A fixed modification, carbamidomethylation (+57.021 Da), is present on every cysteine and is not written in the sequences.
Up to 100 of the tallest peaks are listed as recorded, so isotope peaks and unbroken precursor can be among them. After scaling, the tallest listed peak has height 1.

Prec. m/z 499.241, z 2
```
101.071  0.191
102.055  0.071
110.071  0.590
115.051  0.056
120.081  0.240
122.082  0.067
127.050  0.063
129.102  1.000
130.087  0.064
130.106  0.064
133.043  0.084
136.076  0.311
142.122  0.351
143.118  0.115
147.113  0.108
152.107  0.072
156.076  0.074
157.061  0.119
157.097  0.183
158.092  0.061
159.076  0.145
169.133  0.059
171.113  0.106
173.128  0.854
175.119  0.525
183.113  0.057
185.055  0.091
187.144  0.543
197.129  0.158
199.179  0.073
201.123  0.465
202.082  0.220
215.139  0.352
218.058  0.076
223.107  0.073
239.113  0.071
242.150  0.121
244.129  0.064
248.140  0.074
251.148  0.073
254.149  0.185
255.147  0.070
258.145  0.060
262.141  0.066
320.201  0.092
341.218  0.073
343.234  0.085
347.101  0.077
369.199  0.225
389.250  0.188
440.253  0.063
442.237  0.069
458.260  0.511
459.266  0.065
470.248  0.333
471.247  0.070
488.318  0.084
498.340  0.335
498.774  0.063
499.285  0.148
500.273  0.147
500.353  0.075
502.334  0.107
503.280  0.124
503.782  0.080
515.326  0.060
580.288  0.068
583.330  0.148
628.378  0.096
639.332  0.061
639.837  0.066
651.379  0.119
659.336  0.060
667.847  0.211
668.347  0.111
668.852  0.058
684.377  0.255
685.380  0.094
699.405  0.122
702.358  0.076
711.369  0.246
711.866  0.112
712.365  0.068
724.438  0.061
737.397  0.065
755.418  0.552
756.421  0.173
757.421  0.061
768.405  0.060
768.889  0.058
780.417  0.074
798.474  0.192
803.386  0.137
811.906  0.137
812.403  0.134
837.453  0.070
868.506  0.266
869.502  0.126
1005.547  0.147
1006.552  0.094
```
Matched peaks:
175.119 → y1
136.076 → immonium Y
389.250 → y3
651.379 → y5
133.043 → a1
488.318 → y4
347.101 → b3
218.058 → b2
780.417 → y6
102.055 → immonium E
837.453 → y7
158.092 → y1-NH3
Rank 1: CGEYVTLR, probability 0.90
Modifications: only the fixed ones | Theoretical neutral mass: 996.4699 Da | Explained intensity: 11% | Bond coverage: 6 of 7 | Residues the ladder does not order: T6-L7
Likely also present: ITGVSNSGGSQHLATLTGHR (4+, m/z 499.01): b2 215.139, y3 369.199, b5 458.260, y4 470.248, y5 583.330, b7 659.336, y6 684.377, y7 755.418

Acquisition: The sample derives from Arabidopsis thaliana. The sample: material: anthers; time: flower stage 12-15; genotype: wild type; extract: anti-FLAG immunoprecipitation. Protease: trypsin. Fragmentation by HCD; spectra measured on LTQ.